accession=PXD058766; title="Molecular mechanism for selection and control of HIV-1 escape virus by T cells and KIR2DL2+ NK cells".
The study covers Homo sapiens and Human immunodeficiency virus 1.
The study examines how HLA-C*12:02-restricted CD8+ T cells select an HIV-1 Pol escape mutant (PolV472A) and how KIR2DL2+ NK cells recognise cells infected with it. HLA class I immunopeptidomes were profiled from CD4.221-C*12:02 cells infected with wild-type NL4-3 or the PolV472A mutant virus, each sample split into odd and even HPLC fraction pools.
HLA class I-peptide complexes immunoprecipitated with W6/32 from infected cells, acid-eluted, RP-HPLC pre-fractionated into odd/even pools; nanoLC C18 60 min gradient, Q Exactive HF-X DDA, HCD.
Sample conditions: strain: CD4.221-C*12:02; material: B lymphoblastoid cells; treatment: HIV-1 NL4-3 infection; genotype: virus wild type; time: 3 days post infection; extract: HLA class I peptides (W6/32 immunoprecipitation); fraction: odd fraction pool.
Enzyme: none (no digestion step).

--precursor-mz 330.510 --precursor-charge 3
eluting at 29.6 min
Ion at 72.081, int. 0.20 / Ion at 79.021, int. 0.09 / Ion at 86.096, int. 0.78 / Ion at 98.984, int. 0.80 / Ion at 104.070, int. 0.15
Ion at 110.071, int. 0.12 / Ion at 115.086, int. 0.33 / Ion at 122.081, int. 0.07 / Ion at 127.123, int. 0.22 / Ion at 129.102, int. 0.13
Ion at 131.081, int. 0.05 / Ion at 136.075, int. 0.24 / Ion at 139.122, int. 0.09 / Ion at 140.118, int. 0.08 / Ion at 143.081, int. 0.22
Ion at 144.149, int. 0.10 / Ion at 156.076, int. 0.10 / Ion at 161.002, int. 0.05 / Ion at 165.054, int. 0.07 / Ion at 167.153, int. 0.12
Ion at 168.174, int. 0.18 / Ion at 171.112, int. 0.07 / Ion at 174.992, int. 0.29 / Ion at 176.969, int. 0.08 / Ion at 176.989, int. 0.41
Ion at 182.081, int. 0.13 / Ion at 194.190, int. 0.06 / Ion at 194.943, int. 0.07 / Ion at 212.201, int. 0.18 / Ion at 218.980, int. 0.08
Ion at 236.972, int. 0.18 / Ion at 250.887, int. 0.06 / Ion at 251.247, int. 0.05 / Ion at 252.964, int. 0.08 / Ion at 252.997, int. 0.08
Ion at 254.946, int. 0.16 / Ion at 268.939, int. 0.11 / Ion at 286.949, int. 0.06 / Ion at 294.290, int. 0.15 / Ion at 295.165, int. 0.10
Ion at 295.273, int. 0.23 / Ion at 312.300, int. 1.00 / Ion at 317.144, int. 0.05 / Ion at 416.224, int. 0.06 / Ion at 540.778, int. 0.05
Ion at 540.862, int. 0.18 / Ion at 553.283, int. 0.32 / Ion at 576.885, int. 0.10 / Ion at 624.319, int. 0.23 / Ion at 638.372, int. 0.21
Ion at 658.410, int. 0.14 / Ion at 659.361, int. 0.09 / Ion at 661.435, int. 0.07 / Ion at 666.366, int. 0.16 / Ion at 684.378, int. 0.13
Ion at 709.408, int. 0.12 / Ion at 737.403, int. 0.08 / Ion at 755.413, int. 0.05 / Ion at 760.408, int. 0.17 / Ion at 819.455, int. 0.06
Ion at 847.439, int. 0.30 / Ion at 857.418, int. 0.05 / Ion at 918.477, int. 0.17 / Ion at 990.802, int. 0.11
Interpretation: AASTARHLY
How sure: 99%
Chemical formula: C43H68N14O13; Monoisotopic mass: 988.5090 Da; Matched intensity: 25%; Cleavages seen: 6 of 8; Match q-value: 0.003; Protein match: Small ribosomal subunit protein eS19 (RPS19, P39019); Organism: Homo sapiens
Matched peaks: {"y1": 182.081, "y2": 295.165, "y5": 659.361, "y6": 760.408, "y7": 847.439, "y8": 918.477, "b2": 143.081, "a2": 115.086, "internal STAR": 416.224, "immonium L/I": 86.096, "immonium H": 110.071, "immonium Y": 136.075}